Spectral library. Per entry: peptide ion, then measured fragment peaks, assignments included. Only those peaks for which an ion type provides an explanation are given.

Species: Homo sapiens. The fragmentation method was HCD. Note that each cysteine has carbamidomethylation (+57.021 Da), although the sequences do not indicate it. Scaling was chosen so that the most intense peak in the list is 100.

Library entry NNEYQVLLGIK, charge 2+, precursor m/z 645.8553
102.06, Intensität 23 <immonium E>
129.10, Intensität 77 <y1-H2O>
130.09, Intensität 26 <y1-NH3>
136.08, Intensität 100 <immonium Y>
147.11, Intensität 83 <y1>
171.11, Intensität 32 <internal-LG>
212.07, Intensität 50 <b2-NH3>
229.09, Intensität 87 <b2>
284.20, Intensität 64 <internal-LLG>
317.22, Intensität 43 <y3>
341.11, Intensität 34 <b3-NH3>
341.22, Intensität 32 <internal-QVL>
358.14, Intensität 31 <b3>
430.30, Intensität 37 <y4>
543.39, Intensität 34 <y5>
642.46, Intensität 46 <y6>
770.52, Intensität 52 <y7>
933.58, Intensität 74 <y8>
1062.62, Intensität 38 <y9>
Chance of being right: 99%